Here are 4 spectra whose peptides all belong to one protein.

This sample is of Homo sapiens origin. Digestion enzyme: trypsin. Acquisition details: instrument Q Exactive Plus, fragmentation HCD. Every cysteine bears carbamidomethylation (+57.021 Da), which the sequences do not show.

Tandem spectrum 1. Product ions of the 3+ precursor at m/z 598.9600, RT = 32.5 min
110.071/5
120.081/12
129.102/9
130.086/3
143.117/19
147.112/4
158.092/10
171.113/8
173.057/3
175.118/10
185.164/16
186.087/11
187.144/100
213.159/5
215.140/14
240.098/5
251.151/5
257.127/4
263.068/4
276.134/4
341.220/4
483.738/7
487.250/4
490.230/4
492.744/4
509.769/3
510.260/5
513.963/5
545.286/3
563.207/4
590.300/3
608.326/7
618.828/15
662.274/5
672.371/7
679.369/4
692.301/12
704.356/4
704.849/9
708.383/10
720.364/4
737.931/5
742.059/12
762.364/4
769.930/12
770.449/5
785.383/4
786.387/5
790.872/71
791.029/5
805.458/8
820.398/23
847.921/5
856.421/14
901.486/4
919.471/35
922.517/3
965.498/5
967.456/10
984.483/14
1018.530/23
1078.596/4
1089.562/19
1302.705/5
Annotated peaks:
mz,ion
120.081,immonium F
143.117,int IG-CO
158.092,y1-NH3+
171.113,int IG
173.057,int GD
175.118,y1+
187.144,a2+
215.140,b2+
509.769,y8++
545.286,y9++
618.828,y10++
692.301,y5+
704.849,y12++
762.364,y13++
790.872,y14++
820.398,y6+
919.471,y7+
1018.530,y8+
1089.562,y9+
Candidate peptides:
1. TIGDGN[Deamidated]FAVVKECVER [0.95]

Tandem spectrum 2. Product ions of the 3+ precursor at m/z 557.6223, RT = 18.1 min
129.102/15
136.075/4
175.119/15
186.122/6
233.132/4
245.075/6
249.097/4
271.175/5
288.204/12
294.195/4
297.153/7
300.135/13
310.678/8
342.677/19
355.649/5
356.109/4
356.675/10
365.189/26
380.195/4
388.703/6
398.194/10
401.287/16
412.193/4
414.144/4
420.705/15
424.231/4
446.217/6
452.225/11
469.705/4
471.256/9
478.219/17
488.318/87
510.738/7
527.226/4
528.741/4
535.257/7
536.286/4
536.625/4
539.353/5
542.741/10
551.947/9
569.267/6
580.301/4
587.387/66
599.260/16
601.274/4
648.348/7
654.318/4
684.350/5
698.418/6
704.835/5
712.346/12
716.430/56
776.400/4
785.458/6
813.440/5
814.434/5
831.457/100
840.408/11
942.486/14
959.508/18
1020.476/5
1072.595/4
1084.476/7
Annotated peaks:
mz,ion
175.119,y1+
186.122,b2+
245.075,int N[Deamidated]E
271.175,y2-NH3+
288.204,y2+
294.195,y5++
297.153,b3-H2O+
300.135,b5++
356.675,b6++
401.287,y3+
412.193,b7-NH3++
414.144,int EHM[Oxidation]
420.705,b7++
424.231,a4+
452.225,b4+
469.705,b8-NH3++
471.256,y8-H2O++
478.219,b8++
488.318,y4+
527.226,int EHM[Oxidation]I
536.286,prec-CH4SO+++
536.625,prec-CH4SO+++ isotope
542.741,b9++
551.947,prec-NH3+++
587.387,y5+
599.260,b5+
648.348,b6-CH4SO+
684.350,a6+
698.418,y6-H2O+
712.346,b6+
716.430,y6+
776.400,b7-CH4SO+
813.440,y7-H2O+
814.434,y7-NH3+
831.457,y7+
840.408,b7+
942.486,y8-NH3+
959.508,y8+
1020.476,b9-CH4SO+
1072.595,y9+
1084.476,b9+
Candidate peptides:
1. GKEHM[Oxidation]IQN[Deamidated]EVSILR [0.99]

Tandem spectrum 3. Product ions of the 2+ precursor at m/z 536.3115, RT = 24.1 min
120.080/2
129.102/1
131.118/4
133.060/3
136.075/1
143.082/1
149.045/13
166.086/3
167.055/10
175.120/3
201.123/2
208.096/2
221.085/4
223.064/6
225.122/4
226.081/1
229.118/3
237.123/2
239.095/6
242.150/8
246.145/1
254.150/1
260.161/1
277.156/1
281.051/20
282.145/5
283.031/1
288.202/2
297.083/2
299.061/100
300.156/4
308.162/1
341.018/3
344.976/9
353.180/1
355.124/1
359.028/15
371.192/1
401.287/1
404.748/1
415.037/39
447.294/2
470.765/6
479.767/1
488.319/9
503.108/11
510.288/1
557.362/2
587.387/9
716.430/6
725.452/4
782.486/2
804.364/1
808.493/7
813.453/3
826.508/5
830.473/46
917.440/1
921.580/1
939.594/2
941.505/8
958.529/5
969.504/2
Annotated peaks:
mz,ion
175.120,y1+
225.122,b2-NH3+
242.150,b2+
288.202,y2+
401.287,y3+
470.765,y8-H2O++
479.767,y8++
488.319,y4+
587.387,y5+
716.430,y6+
813.453,y7-NH3+
830.473,y7+
941.505,y8-NH3+
958.529,y8+
Candidate peptides:
1. IQNEVSILR [0.99]

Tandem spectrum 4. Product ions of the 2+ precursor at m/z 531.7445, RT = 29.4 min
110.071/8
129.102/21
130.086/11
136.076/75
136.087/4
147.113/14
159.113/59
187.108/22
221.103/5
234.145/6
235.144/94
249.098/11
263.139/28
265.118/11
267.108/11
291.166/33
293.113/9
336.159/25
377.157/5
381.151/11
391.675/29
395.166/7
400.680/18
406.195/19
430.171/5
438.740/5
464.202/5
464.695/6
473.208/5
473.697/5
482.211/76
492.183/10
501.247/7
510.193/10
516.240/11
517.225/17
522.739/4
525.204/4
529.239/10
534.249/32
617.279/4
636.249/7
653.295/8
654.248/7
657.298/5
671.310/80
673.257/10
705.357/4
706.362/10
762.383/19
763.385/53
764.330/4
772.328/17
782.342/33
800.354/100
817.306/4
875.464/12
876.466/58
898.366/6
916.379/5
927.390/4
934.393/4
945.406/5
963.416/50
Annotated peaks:
mz,ion
110.071,immonium H
129.102,y1-H2O+
130.086,y1-NH3+
136.076,immonium Y
147.113,y1+
234.145,y2+
235.144,a2+
249.098,int EH-H2O
263.139,b2+
265.118,int YE-CO
267.108,int EH
291.166,y3+
293.113,int YE
336.159,y6++
377.157,int EHQ-H2O
381.151,int HQD
391.675,y7-H2O++
395.166,int EHQ
400.680,y7++
406.195,y4+
430.171,int YEH
473.208,y8-H2O++
473.697,y8-NH3++
482.211,y8++
501.247,a4+
510.193,int EHQD
516.240,y5-H2O+
517.225,y5-NH3+
522.739,prec-H2O++
529.239,b4+
534.249,y5+
653.295,y6-H2O+
657.298,b5+
671.310,y6+
772.328,b6+
782.342,y7-H2O+
800.354,y7+
898.366,b8-H2O+
916.379,b8+
945.406,y8-H2O+
963.416,y8+
Candidate peptides:
1. VYEHQDGSK [0.99]

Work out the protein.
Serine/threonine-protein kinase DCLK1 (DCLK1, O15075).

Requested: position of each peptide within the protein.
TIGDGNFAVVKECVER (395-410), GKEHMIQNEVSILR (428-441), IQNEVSILR (433-441), VYEHQDGSK (519-527).

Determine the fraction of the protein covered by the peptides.
Sequence coverage: 39/740 residues, 5%.